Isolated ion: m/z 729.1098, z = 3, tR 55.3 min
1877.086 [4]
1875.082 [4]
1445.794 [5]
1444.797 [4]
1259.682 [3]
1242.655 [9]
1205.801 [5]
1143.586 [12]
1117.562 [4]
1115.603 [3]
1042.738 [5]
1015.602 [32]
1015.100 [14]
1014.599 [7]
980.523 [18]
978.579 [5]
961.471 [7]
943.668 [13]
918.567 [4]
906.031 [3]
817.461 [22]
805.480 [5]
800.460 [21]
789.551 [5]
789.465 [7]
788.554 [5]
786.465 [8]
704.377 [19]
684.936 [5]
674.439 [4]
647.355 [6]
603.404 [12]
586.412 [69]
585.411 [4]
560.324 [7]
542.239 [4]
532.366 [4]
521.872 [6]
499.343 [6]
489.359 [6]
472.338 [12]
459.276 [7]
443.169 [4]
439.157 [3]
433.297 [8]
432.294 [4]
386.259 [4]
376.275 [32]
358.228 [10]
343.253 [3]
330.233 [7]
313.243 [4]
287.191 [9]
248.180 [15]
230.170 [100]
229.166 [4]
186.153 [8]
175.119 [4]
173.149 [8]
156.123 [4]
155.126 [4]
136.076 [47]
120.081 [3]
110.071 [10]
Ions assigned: 376.275 [y1 +K[TMT6plex]], 489.359 [y2 +L], 586.412 [y3 +P], 943.668 [y4 +K[TMT6plex]], 472.338 [y4^2], 1042.738 [y5 +V], 521.872 [y5^2], 1205.801 [y6 +Y], 603.404 [y6^2], 684.936 [y7^2 +Y], 287.191 [b1 +[TMT6plex]-G], 358.228 [b2 +A], 459.276 [b3 +T], 560.324 [b4 +T], 647.355 [b5 +S], 704.377 [b6 +G], 817.461 [b7 +L], 980.523 [b8 +Y], 1143.586 [b9 +Y], 1242.655 [b10 +V], 800.460 [b11^2 +K[TMT6plex]], 906.031 [y12-17^2], 330.233 [a2], 789.465 [a7], 136.076 [imm. Y], 230.170 [intact tag]
Best hit: [TMT6plex]-GATTSGLYYVK[TMT6plex]PLK[TMT6plex]
Conf.: almost certain, 99%
Molecular formula: C94[13C]12H172N19[15N]3O26
Theoretical neutral mass: 2184.3127 Da
Error: -2.3 ppm
Share of listed intensity explained: 67%
Species: Oreochromis niloticus
Stretches of unproven order: none

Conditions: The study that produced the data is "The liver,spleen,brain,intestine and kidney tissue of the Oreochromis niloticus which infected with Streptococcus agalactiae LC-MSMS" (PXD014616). The sample analysed here came from Oreochromis niloticus niloticus. Recorded for this sample: fraction: 10. enzyme=trypsin. Run on Q Exactive, fragmented with HCD.